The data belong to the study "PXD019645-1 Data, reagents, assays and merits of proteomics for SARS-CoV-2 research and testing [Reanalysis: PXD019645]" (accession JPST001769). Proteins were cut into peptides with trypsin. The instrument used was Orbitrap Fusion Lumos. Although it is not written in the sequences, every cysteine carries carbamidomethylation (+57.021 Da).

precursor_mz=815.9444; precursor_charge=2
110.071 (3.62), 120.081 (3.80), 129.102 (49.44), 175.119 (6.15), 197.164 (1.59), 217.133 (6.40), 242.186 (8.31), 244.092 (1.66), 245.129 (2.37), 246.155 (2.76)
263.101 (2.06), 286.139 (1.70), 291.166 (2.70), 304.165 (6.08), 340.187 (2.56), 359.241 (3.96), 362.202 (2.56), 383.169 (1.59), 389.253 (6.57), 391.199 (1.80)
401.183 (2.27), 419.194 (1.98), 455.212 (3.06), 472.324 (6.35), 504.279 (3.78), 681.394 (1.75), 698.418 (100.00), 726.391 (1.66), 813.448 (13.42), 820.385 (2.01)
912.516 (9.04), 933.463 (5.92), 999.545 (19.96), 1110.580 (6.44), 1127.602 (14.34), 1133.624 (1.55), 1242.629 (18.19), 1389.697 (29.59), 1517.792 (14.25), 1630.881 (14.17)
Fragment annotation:
y1+ 175.119
y2+ 246.155
y3+ 359.241
y4+ 472.324
y6+ 698.418
y7+ 813.448
y8+ 912.516
y9+ 999.545
y10+ 1127.602
y11+ 1242.629
y12+ 1389.697
y13+ 1517.792
b2+ 242.186
b3+ 389.253
b4+ 504.279
b8+ 933.463
y6-NH3+ 681.394
y10-NH3+ 1110.580
p+ 1630.881
DQ internal 244.092
FD internal 263.101
PEI internal 340.187
KFD internal 391.199
DPEI internal 455.212
F immonium 120.081
Possible sequences:
1. IKFDQSVDPEIIAR (0.99)
Mods: none
Calculated monoisotopic mass: 1629.8726 Da
Precursor error: +1.0 ppm
Share of listed intensity explained: 77%
Bonds covered: 12 of 13
Stretches of unproven order: P9-E10